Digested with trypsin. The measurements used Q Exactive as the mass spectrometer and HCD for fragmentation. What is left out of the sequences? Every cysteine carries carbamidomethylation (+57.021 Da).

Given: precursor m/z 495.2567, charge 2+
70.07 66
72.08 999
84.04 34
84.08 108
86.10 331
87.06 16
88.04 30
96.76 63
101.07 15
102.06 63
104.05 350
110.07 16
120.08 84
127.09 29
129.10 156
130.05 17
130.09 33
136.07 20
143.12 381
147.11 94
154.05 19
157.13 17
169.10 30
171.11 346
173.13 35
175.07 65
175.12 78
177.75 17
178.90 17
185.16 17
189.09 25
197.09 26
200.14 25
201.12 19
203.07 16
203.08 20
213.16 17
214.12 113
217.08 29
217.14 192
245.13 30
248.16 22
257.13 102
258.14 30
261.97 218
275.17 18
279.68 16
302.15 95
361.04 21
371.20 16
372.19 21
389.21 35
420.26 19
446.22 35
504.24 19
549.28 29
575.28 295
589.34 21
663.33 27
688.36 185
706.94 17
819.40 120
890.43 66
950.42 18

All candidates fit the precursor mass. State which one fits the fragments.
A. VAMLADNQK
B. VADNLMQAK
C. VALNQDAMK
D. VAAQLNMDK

Option A, VAMLADNQK. Matched b and y fragment ions: 10 for A, 4 for B, 4 for C and 4 for D.

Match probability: 99%
Annotation:
72.08  imm(V)
84.04  imm(Q-NH3)
84.08  imm(K-NH3)
86.10  imm(L/I)
87.06  imm(N)
88.04  imm(D)
101.07  imm(Q)
104.05  imm(M)
129.10  y1-H2O
130.09  y1-NH3
143.12  a2
147.11  y1
171.11  b2
203.08  internal AM
217.14  internal ML-CO
245.13  internal ML
258.14  y2-NH3
275.17  y2
302.15  b3
372.19  y3-NH3
389.21  y3
504.24  y4
575.28  y5
688.36  y6
819.40  y7
890.43  y8